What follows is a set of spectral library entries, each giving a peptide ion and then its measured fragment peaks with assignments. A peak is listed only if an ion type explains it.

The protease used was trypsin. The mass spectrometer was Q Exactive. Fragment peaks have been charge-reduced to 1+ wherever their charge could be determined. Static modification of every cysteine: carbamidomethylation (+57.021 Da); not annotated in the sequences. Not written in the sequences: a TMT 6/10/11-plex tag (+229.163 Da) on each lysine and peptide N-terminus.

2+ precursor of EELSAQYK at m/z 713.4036
mz=136.076; h=79; id=immonium Y,
mz=230.170; h=1000; id=intact tag,
mz=287.135; h=25; id=SAQ internal,
mz=331.217; h=173; id=a1,
mz=359.213; h=275; id=b1,
mz=376.276; h=382; id=y1,
mz=460.260; h=141; id=a2,
mz=488.255; h=518; id=b2,
mz=539.339; h=225; id=y2,
mz=573.344; h=93; id=a3,
mz=601.339; h=227; id=b3,
mz=650.370; h=31; id=y3-NH3,
mz=660.377; h=41; id=a4,
mz=667.398; h=125; id=y3,
mz=670.361; h=56; id=b4-H2O,
mz=688.371; h=255; id=b4,
mz=704.396; h=36; id=parent-H2O++,
mz=731.414; h=48; id=a5,
mz=738.434; h=129; id=y4,
mz=741.398; h=58; id=b5-H2O,
mz=759.409; h=206; id=b5,
mz=825.466; h=225; id=y5,
mz=859.471; h=51; id=a6,
mz=887.467; h=239; id=b6,
mz=938.550; h=100; id=y6,
mz=1022.538; h=25; id=a7,
mz=1050.529; h=87; id=b7,
mz=1067.595; h=51; id=y7,
mz=1425.800; h=982; id=parent
Chance of being right: 99%

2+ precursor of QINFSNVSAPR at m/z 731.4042
mz=120.081; h=137; id=immonium F,
mz=158.092; h=103; id=y1-NH3,
mz=175.119; h=195; id=y1,
mz=202.082; h=32; id=SN internal,
mz=228.134; h=34; id=IN internal,
mz=230.170; h=822; id=intact tag,
mz=255.145; h=538; id=y2-NH3,
mz=262.118; h=37; id=NF internal,
mz=272.172; h=270; id=y2,
mz=326.182; h=86; id=y3-NH3,
mz=330.233; h=384; id=a1,
mz=331.140; h=32; id=NFS-H2O internal,
mz=343.208; h=84; id=y3,
mz=349.150; h=38; id=NFS internal,
mz=358.228; h=800; id=b1,
mz=430.240; h=111; id=y4,
mz=443.318; h=110; id=a2,
mz=471.313; h=219; id=b2,
mz=529.309; h=74; id=y5,
mz=557.360; h=35; id=a3,
mz=585.355; h=408; id=b3,
mz=626.325; h=49; id=y6-NH3,
mz=643.352; h=64; id=y6,
mz=801.444; h=109; id=b5-H2O,
mz=819.456; h=177; id=b5,
mz=877.452; h=129; id=y8,
mz=905.504; h=56; id=a6,
mz=915.488; h=37; id=b6-H2O,
mz=916.471; h=39; id=b6-NH3,
mz=933.498; h=402; id=b6,
mz=974.467; h=40; id=y9-NH3,
mz=991.495; h=280; id=y9,
mz=1004.572; h=42; id=a7,
mz=1032.566; h=141; id=b7,
mz=1101.589; h=38; id=b8-H2O,
mz=1104.578; h=327; id=y10,
mz=1119.599; h=91; id=b8,
mz=1172.620; h=34; id=b9-H2O,
mz=1190.633; h=42; id=b9,
mz=1461.799; h=1000; id=parent
Chance of being right: 99%

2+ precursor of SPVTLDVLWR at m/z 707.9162
mz=158.093; h=104; id=y1-NH3,
mz=159.092; h=262; id=immonium W,
mz=169.134; h=86; id=PV-CO internal,
mz=175.119; h=512; id=y1,
mz=197.129; h=49; id=PV internal,
mz=229.119; h=32; id=LD internal,
mz=230.170; h=1000; id=intact tag,
mz=289.207; h=242; id=a1,
mz=298.177; h=61; id=PVT internal,
mz=300.171; h=39; id=LW internal,
mz=317.202; h=397; id=b1,
mz=330.166; h=78; id=TLD internal,
mz=344.172; h=141; id=y2-NH3,
mz=361.198; h=52; id=y2,
mz=485.328; h=37; id=a3,
mz=513.323; h=130; id=b3,
mz=526.287; h=109; id=PVTLD internal,
mz=573.351; h=615; id=y4,
mz=596.361; h=48; id=b4-H2O,
mz=614.371; h=146; id=b4,
mz=625.355; h=35; id=PVTLDV internal,
mz=688.376; h=53; id=y5,
mz=727.454; h=41; id=b5,
mz=842.483; h=537; id=b6,
mz=902.508; h=79; id=y7,
mz=941.551; h=142; id=b7,
mz=1001.575; h=41; id=y8,
mz=1054.634; h=38; id=b8,
mz=1098.631; h=327; id=y9,
mz=1414.825; h=318; id=parent
Chance of being right: 99%